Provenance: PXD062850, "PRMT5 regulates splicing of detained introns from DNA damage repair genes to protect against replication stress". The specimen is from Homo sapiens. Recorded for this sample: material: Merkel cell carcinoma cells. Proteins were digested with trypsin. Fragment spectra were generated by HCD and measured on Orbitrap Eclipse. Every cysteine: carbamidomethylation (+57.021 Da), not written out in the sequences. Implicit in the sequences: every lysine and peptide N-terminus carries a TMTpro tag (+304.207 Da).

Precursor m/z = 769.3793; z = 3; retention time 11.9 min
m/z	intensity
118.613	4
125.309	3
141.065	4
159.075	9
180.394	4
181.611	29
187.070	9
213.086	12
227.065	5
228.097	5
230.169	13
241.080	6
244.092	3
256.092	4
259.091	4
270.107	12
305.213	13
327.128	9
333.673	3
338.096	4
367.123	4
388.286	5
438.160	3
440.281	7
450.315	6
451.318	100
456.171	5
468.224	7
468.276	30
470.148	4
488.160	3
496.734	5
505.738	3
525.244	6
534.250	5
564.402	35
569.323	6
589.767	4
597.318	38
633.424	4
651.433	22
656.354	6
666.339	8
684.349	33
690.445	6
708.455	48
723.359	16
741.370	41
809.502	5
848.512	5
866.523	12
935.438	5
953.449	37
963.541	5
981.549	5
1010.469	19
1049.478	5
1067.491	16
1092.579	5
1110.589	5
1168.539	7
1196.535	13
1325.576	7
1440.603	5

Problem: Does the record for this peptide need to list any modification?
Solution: No, there is none to report.

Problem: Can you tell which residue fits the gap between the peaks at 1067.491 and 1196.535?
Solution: The residue mass of glutamate (E) is 129.043, which matches the gap of 129.044.

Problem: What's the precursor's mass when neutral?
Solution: Multiplying (m/z − 1.00728) by 3 gives a neutral mass of 2305.116 Da.

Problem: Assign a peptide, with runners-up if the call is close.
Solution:
* YESGPDGGEEDGTGSLK (confident)

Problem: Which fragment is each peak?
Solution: internal GT-H2O 141.065, internal GT 159.075, internal GE 187.070, internal PD 213.086, internal EE-H2O 241.080, internal GGE 244.092, internal EE 259.091, internal GPD 270.107, cleaved tag 305.213, internal GPDG 327.128, a(1) 440.281, y(1) 451.318, internal PDGGE 456.171, b(1) 468.276, y(2) 564.402, a(2) 569.323, b(2) 597.318, y(3)-H2O 633.424, y(3) 651.433, a(3) 656.354, b(3)-H2O 666.339, b(3) 684.349, y(4)-H2O 690.445, y(4) 708.455, b(4)-H2O 723.359, b(4) 741.370, y(5) 809.502, y(6)-H2O 848.512, y(6) 866.523, b(6)-H2O 935.438, b(6) 953.449, y(7)-H2O 963.541, y(7) 981.549, b(7) 1010.469, b(8)-H2O 1049.478, b(8) 1067.491, y(8)-H2O 1092.579, y(8) 1110.589, a(9) 1168.539, b(9) 1196.535, b(10) 1325.576, b(11) 1440.603

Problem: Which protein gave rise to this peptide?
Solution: Isoform N of Kinesin light chain 1 (KLC1, Q07866-6), residues 532 to 548.